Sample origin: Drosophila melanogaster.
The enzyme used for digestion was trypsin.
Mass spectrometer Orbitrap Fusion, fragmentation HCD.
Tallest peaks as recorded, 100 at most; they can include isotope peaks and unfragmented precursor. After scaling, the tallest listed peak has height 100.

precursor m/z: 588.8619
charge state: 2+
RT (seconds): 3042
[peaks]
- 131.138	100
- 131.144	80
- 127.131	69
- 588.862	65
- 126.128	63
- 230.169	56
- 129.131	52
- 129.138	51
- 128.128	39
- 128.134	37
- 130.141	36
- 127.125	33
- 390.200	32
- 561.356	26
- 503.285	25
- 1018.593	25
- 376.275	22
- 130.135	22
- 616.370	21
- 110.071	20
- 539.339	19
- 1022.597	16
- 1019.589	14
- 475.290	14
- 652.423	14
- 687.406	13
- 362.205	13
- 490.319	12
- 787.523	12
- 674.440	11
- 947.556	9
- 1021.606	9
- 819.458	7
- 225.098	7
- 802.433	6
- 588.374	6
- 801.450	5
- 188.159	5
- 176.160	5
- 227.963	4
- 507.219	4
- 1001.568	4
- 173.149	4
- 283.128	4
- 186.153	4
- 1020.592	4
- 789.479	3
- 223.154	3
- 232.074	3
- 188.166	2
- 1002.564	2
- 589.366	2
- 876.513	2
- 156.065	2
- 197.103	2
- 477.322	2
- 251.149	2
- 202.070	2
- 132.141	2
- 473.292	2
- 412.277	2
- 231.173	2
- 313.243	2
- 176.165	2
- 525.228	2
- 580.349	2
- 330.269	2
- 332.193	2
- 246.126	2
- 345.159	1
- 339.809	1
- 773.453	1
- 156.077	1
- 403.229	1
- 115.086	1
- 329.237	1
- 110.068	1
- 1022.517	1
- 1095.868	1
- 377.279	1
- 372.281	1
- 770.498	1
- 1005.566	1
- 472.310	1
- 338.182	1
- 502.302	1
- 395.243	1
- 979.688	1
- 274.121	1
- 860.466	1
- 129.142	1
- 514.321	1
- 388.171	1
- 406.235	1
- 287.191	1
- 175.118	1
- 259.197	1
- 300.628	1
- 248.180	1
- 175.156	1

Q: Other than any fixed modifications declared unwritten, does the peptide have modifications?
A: Yes; a TMT 6/10/11-plex tag on the N-terminus and a TMT 6/10/11-plex tag on K7.

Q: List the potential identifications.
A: (tmt)-MAALANK(tmt)
Match confidence: good

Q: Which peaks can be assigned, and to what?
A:
tag reporter: 126.128
tag reporter: 127.125
tag reporter: 127.131
tag reporter: 128.128
tag reporter: 128.134
tag reporter: 129.131
tag reporter: 129.138
tag reporter: 129.142
tag reporter: 130.135
tag reporter: 130.141
tag reporter: 131.138
tag reporter: 131.144
tag reporter isotope: 132.141
intact tag: 230.169
intact tag isotope: 231.173
y1: 376.275
y1 isotope: 377.279
y2-H2O: 472.310
y2-NH3: 473.292
a3: 475.290
y2: 490.319
b3: 503.285
y3: 561.356
prec-NH3++: 580.349
a4: 588.374
prec++: 588.862
prec++ isotope: 589.366
b4: 616.370
y4: 674.440
b5: 687.406
a6: 773.453
b6: 801.450

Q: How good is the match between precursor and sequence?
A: The m/z should be 588.8624 in theory, so the error is -0.8 ppm.

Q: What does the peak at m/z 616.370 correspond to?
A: Ion b4 is the peak at m/z 616.370: the first 4 residues (MAAL), charge 1+.

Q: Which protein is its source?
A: Isoform E of Protein bunched, class 1/class 3/D/E isoforms (bun, Q24522-4), residues 1 to 7.

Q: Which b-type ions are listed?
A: b3, b4, b5 and b6.